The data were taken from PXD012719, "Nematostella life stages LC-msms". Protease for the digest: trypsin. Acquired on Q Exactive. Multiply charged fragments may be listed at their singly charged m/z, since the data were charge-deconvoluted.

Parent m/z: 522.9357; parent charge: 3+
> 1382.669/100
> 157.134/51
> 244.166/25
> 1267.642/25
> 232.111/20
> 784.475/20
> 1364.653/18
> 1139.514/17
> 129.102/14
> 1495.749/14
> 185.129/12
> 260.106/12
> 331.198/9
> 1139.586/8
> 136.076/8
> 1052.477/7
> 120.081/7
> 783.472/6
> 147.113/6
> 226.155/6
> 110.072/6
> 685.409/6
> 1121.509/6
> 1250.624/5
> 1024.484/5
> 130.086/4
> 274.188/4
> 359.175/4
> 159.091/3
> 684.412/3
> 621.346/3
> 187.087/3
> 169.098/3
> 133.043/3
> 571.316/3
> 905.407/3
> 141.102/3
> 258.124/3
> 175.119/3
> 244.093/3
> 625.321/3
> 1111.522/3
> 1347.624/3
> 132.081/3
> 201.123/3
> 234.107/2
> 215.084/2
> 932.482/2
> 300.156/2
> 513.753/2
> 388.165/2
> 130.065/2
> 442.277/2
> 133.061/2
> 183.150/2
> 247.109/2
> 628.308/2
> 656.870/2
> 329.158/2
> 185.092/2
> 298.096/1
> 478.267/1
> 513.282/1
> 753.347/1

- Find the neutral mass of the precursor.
  The value is 1565.785 Da, the product of (m/z − 1.00728) and 3.

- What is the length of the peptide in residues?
  The peptide has 13 residues.

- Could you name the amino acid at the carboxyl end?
  The residue is lysine (K).

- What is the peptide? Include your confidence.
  {"ALDQIRDNYFSPK": 0.99}

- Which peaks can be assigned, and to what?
  1382.669  y11+
157.134  a2+
244.166  y2+
1267.642  y10+
1364.653  y11-H2O+
129.102  y1-H2O+
1495.749  y12+
185.129  b2+
331.198  y3+
1139.586  y9+
136.076  imm Y
120.081  imm F
147.113  y1+
226.155  y2-H2O+
1250.624  y10-NH3+
130.086  y1-NH3+
244.093  internal DQ
625.321  y10-H2O++
300.156  b3+
513.753  y8++
185.092  internal SP
478.267  y4+
513.282  internal DQIR

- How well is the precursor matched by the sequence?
  Theory gives m/z 522.9352; the error is then +0.9 ppm.

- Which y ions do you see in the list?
  y1, y2, y3, y4, y8, y9, y10, y11 and y12.

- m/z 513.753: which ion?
  The ion y8++ gives the peak at m/z 513.753; it corresponds to the last 8 residues (RDNYFSPK), charge 2+.